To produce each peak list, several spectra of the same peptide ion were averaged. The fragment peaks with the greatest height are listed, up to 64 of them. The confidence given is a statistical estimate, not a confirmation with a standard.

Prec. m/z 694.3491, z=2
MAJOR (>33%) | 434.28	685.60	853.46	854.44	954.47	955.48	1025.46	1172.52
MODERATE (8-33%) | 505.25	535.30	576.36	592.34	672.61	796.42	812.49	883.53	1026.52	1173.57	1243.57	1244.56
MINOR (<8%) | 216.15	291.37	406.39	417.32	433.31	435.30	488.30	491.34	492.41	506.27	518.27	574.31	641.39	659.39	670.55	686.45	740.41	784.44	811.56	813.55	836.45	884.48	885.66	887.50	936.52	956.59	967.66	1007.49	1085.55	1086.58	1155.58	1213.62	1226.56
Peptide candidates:
1. [iTRAQ4plex]-AFATGGYAAMQR | 99%
Mods: an iTRAQ 4-plex tag on the N-terminus; Chemical formula: C58[13C]3H94N17[15N]O17S; Bonds covered: 9 of 11; Order not fixed by the main ion series: G6-Y7, A9-M10
Labelled peaks: 216.15 b1, 406.39 a3, 434.28 y3 or b3, 505.25 y4, 506.27 y4 13C, 518.27 b4-NH3, 535.30 b4, 574.31 b5-H2O, 576.36 y5, 592.34 b5, 685.60 parent-H2O++, 784.44 a7, 796.42 y7, 812.49 b7, 813.55 b7 13C, 853.46 y8, 854.44 y8 13C, 883.53 b8, 884.48 b8 13C, 954.47 y9, 955.48 y9 13C, 1007.49 y10-H2O, 1025.46 y10, 1026.52 y10 13C, 1085.55 b10, 1086.58 b10 13C, 1155.58 y11-NH3, 1172.52 y11, 1173.57 y11 13C, 1213.62 b11

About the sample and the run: The biological source of the sample is Arabidopsis thaliana. MS/MS fragmentation: CID. The fragment scans are low resolution (about ±0.5 m/z).